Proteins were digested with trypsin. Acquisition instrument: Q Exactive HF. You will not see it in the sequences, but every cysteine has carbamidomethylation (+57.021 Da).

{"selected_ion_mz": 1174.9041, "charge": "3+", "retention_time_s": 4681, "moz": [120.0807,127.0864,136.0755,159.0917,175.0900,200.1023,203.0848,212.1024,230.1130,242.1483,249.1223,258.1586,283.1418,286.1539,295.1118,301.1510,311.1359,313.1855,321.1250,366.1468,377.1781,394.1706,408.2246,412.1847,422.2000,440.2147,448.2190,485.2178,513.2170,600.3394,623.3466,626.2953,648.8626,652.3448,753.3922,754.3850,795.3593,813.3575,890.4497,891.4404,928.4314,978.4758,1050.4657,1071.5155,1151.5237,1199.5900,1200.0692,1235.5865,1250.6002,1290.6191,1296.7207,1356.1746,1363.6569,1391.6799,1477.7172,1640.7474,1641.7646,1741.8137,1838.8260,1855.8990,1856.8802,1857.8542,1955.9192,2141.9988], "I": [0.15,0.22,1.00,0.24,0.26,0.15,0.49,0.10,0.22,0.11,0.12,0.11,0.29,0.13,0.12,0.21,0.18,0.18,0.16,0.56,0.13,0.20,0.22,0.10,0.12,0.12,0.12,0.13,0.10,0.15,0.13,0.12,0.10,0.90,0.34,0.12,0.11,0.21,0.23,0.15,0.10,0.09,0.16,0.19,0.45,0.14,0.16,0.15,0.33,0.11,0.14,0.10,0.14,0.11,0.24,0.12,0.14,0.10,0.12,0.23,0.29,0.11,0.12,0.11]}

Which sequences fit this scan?
AMYFTQALQAGTVWVNTYNIVTCHTPFGGFK 99%

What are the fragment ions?
y4	408.2246
y6	652.3448
y7	753.3922
y8	890.4497
y9	1050.4657
y10	1151.5237
y11	1250.6002
y12	1363.6569
y13	1477.7172
y15	1741.8137
y16	1855.8990
y16^2+	928.4314
y21^2+	1199.5900
b2	203.0848
b3	366.1468
b4	513.2170
b7	813.3575
y16-NH3	1838.8260
y23-NH3^2+	1290.6191
b7-H2O	795.3593
b19-H2O	2141.9988
a2	175.0900
a4	485.2178
internal QA	200.1023
internal TQ-H2O	212.1024
internal TQ	230.1130
internal LQ	242.1483
internal FT	249.1223
internal VW-CO	258.1586
internal YF-CO	283.1418
internal VW	286.1539
internal MY	295.1118
internal TQA	301.1510
internal YF	311.1359
internal QAL	313.1855
internal FTQ	377.1781
internal YFT	412.1847
internal FTQA	448.2190
imm(F)	120.0807
imm(Y)	136.0755
imm(W)	159.0917

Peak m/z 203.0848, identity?
The ion b2 gives the peak at m/z 203.0848; it corresponds to the first 2 residues (AM), charge 1+.

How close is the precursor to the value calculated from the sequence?
The calculated m/z comes out at 1174.9040, for an error of +0.1 ppm.